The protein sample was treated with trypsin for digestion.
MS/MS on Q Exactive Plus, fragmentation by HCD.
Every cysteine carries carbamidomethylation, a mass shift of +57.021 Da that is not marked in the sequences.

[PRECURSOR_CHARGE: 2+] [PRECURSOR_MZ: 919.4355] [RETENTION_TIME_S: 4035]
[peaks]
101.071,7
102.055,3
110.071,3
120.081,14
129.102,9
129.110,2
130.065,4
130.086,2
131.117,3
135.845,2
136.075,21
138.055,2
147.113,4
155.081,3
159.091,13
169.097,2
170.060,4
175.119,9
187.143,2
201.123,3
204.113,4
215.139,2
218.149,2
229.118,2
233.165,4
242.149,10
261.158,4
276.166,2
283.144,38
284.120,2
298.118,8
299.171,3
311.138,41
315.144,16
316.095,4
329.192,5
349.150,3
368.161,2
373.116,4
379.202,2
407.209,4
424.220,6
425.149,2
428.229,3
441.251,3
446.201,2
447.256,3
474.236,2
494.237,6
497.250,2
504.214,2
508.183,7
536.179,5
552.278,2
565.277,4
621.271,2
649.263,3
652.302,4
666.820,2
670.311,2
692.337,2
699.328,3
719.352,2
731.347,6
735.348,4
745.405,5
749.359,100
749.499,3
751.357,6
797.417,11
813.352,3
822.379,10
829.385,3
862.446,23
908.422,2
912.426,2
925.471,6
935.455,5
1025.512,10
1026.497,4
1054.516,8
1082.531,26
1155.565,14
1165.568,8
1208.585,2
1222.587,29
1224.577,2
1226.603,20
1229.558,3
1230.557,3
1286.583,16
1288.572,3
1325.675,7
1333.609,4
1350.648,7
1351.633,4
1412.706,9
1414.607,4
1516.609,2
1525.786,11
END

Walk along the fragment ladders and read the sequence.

The precursor ion (m/z 919.4355, charge 2+) has a neutral mass of 1836.856 Da.

y-ion ladder, read starting at the C-terminus, from H2O plus a proton (19.018):
y1 175.119: +156.101 = R
y2 276.166: +101.047 = T
y3 407.209: +131.043 = M
y4 494.237: +87.028 = S
y5 565.277: +71.040 = A
y6 652.302: +87.025 = S
y7 749.359: +97.057 = P
y8 862.446: +113.087 = L/I
y9 1025.512: +163.066 = Y
y10 1082.531: +57.019 = G
y11 1229.558: +147.027 = M(+15.99)
y12 1286.583: +57.025 = G
Intact peptide (MH+) less the final y ion: 551.28 = a stretch that the mass alone does not identify

b ladder, starting at 1.007 for a proton, read from the N-terminus:
b2 311.138: +310.131 = a gap consistent with F + Y
b3 424.220: +113.082 = L/I
b4 552.278: +128.058 = Q
b? 813.352: +261.074 = a gap consistent with C(+57.02) + T, or M(+15.99) + N

Combined: <310.131>LQGM(+15.99)GYLPSASMTR. These steps give only the mass of each gap. Each L may be isoleucine.

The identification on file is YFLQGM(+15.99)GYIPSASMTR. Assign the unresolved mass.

310.131 Da is YF, whose residues add up to 310.132.
The peptide's calculated mass is 1836.854 Da.

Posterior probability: 0.99
Peak annotations: immonium Q 101.071; immonium F 120.081; immonium Y 136.075; y1 175.119; internal-FL-28 233.165; internal-LQ 242.149; internal-FL 261.158; y2 276.166; a2 283.144; internal-LQG 299.171; b2 311.138; y3 407.209; b3 424.220; internal-GM(+15.99)GY 425.149; y4 494.237; b4 552.278; y5 565.277; y6 652.302; b6-64 692.337; y7-18 731.347; y7 749.359; b7 813.352; y15-17^2 829.385; y8 862.446; b8-64 912.426; y9 1025.512; y10 1082.531; y11-64 1165.568; y12-64 1222.587; y11 1229.558; y11 13C 1230.557; y12 1286.583; y13-64 1350.648; b13-17 1414.607